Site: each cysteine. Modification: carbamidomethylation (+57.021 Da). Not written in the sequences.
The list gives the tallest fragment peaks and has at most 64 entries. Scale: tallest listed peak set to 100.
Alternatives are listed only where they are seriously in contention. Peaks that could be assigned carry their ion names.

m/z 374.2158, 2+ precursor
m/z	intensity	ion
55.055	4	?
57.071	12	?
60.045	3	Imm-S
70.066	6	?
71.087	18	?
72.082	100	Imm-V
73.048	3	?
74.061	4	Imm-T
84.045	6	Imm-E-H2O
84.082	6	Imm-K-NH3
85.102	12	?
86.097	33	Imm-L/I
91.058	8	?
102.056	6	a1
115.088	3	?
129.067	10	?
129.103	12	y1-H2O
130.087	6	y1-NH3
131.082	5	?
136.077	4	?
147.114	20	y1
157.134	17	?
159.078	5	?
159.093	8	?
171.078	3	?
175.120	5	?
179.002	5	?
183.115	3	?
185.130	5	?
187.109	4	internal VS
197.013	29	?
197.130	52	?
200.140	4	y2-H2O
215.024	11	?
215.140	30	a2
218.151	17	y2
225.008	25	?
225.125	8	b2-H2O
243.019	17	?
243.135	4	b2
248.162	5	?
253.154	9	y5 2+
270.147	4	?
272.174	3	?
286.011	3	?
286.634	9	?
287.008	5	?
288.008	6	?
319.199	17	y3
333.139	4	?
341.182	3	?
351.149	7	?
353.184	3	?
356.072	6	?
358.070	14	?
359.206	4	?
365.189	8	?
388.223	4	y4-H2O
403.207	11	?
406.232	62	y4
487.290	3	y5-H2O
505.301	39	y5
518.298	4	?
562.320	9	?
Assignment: EIVSTAK
Estimated probability: 99%
Formula: C32H58N8O12
Monoisotopic mass: 746.4174 Da
Intensity explained: 51%
Bonds covered: 5 of 6

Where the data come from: The protease used was trypsin. Data were collected on Q Exactive.